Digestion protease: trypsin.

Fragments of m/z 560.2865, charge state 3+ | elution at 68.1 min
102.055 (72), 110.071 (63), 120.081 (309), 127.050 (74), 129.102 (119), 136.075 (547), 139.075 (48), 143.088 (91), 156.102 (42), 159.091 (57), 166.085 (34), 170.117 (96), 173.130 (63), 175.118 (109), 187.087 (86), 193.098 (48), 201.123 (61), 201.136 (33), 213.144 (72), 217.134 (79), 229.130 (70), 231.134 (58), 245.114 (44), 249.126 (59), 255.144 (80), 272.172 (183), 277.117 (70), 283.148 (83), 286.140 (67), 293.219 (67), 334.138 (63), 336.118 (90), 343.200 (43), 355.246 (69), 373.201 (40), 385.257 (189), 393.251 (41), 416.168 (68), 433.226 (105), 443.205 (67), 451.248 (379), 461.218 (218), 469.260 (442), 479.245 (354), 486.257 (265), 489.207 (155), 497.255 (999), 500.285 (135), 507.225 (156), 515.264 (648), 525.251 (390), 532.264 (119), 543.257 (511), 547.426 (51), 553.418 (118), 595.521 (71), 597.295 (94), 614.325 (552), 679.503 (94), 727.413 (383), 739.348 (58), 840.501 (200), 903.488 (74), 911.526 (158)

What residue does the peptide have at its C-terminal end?
Arginine, R.

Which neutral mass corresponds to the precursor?
Neutral mass: 1677.838 Da; formula: (m/z − 1.00728) × 3.

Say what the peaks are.
y1 +R = 175.118 | y2 +P = 272.172 | y3 +L = 385.257 | y4 +D = 500.285 | y5 +N = 614.325 | y6 +L = 727.413 | y7 +L = 840.501 | y8 +A = 911.526 | b3 +GDY = 336.118 | y2-NH3 = 255.144 | y5-NH3 = 597.295 | internal GEV = 286.140 | internal FGE = 334.138 | imm E = 102.055 | imm F = 120.081 | imm Y = 136.075

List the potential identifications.
GDYFGEVALLNDLPR
Chance of being right: 99%
Alternative assignments: none

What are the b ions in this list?
b3.